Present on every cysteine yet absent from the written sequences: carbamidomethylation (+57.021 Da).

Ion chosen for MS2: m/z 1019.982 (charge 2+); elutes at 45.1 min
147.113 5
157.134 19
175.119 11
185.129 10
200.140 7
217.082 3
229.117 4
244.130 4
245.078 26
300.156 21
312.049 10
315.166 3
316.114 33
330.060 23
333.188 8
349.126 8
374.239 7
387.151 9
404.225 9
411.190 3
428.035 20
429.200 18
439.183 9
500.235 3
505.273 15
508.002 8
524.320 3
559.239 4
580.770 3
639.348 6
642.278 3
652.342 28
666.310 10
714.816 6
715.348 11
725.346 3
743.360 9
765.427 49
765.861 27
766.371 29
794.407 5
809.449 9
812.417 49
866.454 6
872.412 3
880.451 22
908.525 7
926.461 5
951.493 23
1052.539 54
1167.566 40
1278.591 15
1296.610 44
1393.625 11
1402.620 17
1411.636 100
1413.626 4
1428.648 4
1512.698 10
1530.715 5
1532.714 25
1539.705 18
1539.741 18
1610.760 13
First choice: AIDEAKDEDTADIFTAASR - 99%
Chemical formula: C85H135N23O35; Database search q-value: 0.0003; Measured neutral mass: 2037.949 Da; Order taken from the database: A1-I2, A17-S18
Assigned peaks:
175.119,y1
333.188,y3
404.225,y4
505.273,y5
652.342,y6
765.427,y7
880.451,y8
951.493,y9
1052.539,y10
1167.566,y11
1296.610,y12
1411.636,y13
1539.741,y14
1610.760,y15
185.129,b2
300.156,b3
429.200,b4
500.235,b5
743.360,b7
1278.591,y12-H2O
1393.625,y13-H2O
411.190,b4-H2O
725.346,b7-H2O
157.134,a2
200.140,int(AK)
217.082,int(DT)
229.117,int(ID)
244.130,int(KD)
245.078,int(DE)
315.166,int(AKD)
316.114,int(DEA)

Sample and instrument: The enzyme used for digestion was trypsin.